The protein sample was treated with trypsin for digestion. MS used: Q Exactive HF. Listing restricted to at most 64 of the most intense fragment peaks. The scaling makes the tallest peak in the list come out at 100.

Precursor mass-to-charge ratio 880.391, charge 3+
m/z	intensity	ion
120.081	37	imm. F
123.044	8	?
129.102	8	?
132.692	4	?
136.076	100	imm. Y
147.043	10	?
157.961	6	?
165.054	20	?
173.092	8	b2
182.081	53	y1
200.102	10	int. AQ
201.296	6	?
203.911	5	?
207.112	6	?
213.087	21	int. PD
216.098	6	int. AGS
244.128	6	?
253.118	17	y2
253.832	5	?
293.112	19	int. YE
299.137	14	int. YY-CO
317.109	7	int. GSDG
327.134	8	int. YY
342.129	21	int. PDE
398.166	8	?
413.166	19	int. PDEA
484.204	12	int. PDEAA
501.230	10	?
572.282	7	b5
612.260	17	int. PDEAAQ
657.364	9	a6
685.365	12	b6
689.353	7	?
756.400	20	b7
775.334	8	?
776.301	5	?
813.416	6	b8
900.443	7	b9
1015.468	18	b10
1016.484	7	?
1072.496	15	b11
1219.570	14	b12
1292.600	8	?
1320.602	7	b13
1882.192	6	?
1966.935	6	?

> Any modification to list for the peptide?
The answer is no.

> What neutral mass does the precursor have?
2638.151 Da, i.e. (m/z − 1.00728) × 3.

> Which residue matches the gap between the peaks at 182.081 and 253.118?
The step is 71.037; alanine (A) has residue mass 71.037 and matches it.

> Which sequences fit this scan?
  TARENLAGSDGFTPDEAAQYYEAY (prob. 99%)

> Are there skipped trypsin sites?
1 altogether: after R3.

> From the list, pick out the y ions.
y1 and y2.

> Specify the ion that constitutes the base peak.
m/z 136.076 represents imm. Y, namely the immonium ion of tyrosine.

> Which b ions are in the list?
b2, b5, b6, b7, b8, b9, b10, b11, b12 and b13.